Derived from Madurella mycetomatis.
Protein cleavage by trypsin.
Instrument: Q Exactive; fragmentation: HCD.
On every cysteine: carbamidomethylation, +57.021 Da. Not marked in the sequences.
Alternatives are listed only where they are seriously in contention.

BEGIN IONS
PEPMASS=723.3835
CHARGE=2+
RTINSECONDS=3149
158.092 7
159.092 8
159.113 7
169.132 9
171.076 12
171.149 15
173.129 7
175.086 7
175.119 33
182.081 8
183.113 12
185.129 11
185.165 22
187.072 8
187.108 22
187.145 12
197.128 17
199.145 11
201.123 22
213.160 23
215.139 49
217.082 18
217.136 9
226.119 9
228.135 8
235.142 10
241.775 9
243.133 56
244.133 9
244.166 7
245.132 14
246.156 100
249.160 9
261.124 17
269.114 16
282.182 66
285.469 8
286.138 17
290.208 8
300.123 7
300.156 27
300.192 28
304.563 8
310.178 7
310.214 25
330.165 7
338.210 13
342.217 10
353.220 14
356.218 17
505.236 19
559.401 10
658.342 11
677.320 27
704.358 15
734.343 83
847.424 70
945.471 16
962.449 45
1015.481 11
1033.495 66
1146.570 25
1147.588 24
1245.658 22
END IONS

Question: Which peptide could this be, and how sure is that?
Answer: LSVLADLGATGSDAR
Est. probability: 0.99

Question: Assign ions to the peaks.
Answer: y1 at 175.119; y2 at 246.156; y5 at 505.236; y7 at 677.320; y8 at 734.343; y9 at 847.424; y10 at 962.449; y11 at 1033.495; y12 at 1146.570; b2 at 201.123; b3 at 300.192; y1-NH3 at 158.092; y11-H2O at 1015.481; b2-H2O at 183.113; b3-H2O at 282.182; a2 at 173.129; SV-CO internal at 159.113; LA internal at 185.129; VL-CO internal at 185.165; AD internal at 187.072; SV internal at 187.108; VL internal at 213.160; DLG internal at 286.138; LAD internal at 300.156

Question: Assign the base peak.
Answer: Assignment for m/z 246.156: y2, i.e. the last 2 residues (AR), charge 1+.

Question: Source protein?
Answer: Protein SEY1 (SEY1, A0A175WD05), residues 352 to 366.

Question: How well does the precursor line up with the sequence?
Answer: The m/z should be 723.3834 in theory, so the error is +0.2 ppm.

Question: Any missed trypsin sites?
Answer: Missed sites: 0.